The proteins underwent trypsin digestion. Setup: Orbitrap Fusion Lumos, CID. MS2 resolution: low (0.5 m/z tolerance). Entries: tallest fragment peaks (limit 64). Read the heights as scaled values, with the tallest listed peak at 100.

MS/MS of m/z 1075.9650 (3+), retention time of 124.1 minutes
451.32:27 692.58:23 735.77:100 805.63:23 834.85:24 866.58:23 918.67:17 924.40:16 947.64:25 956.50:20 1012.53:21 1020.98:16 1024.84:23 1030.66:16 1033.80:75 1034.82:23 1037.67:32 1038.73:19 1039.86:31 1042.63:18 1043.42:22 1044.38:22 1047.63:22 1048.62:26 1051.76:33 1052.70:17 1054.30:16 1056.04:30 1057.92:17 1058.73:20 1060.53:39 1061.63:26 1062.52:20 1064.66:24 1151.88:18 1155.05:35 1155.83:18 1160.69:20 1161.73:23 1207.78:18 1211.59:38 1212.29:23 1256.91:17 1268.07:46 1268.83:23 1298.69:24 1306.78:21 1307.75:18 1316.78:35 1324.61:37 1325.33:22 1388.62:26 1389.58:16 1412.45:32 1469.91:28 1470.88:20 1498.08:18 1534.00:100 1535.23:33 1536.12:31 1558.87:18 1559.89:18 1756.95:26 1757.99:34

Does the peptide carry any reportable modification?
Yes; a TMTpro tag on the N-terminus, a TMTpro tag on K7 and a TMTpro tag on K20.

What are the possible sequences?
(tmtpro)-VYVEELK(tmtpro)PTPEGDLEILLQK(tmtpro) - 0.99

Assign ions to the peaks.
735.77 b7++, 1033.80 b13++, 1268.07 b17++, 1211.59 b16++, 1324.61 b18++, 1155.05 b15++, 1757.99 y13 isotope, 1037.67 b6, 1469.91 b7, 451.32 y1, 1756.95 y13, 1388.62 b19++, 947.64 b11++, 834.85 b9++, 1024.84 b13-H2O++, 692.58 y3, 805.63 y4, 1047.63 y6, 1470.88 b7 isotope, 1160.69 y7, 1038.73 b6 isotope, 1558.87 y11, 1559.89 y11 isotope, 1151.88 y15++, 918.67 y5, 1030.66 y6-NH3, 924.40 b5

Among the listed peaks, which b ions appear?
b5, b6, b7, b9, b11, b13, b15, b16, b17, b18 and b19.

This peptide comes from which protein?
Beta-lactoglobulin (LGB, P02754, Bos taurus), residues 57 to 76.

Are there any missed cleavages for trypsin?
No, none.

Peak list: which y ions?
y1, y3, y4, y5, y6, y7, y11, y13 and y15.